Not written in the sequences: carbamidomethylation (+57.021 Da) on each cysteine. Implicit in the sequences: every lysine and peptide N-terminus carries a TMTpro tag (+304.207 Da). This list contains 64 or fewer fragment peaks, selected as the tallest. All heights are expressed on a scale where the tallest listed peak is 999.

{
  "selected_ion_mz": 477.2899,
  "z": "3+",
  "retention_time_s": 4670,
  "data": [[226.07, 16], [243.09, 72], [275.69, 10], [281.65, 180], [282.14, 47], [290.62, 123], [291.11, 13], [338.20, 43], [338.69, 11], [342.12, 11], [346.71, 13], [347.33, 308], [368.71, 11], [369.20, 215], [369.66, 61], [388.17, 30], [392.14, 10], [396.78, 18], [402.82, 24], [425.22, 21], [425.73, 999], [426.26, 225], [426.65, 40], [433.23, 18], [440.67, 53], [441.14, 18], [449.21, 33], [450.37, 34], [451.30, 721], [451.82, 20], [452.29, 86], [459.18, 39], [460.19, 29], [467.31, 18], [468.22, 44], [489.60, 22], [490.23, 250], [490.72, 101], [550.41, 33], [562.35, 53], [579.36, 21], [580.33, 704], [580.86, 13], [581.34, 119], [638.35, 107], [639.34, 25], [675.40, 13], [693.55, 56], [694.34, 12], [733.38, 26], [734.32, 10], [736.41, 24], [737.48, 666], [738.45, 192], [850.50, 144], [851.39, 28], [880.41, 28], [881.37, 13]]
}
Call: AFDVLEK (confidence 0.98)
Modifications: only the fixed ones
Share of listed intensity explained: 73%
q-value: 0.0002
From protein: Putative drug exporters of the RND superfamily (KY5_0283c, A0A291Q0P6)
Location: 55-61
Species: Streptomyces formicae
Observed mass: 1428.848 Da
Fragment annotation: y1 = 451.30, y2 = 580.33, y2(2+) = 290.62, y3 = 693.55, y3(2+) = 347.33, b3 = 638.35, b4 = 737.48, b4(2+) = 369.20, b5 = 850.50, b5(2+) = 425.73, b6(2+) = 490.23, y2-18 = 562.35, b3 M+1 = 639.34, b4 M+1 = 738.45, b5 M+1 = 851.39

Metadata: Source organism: Streptomyces formicae. Recorded for this sample: material: whole-cell biomass; medium: SFM agar; time: 5 days growth. Proteolysis: trypsin. Instrument: Orbitrap Eclipse, CID. Expect fragment mass errors of up to 0.5 m/z.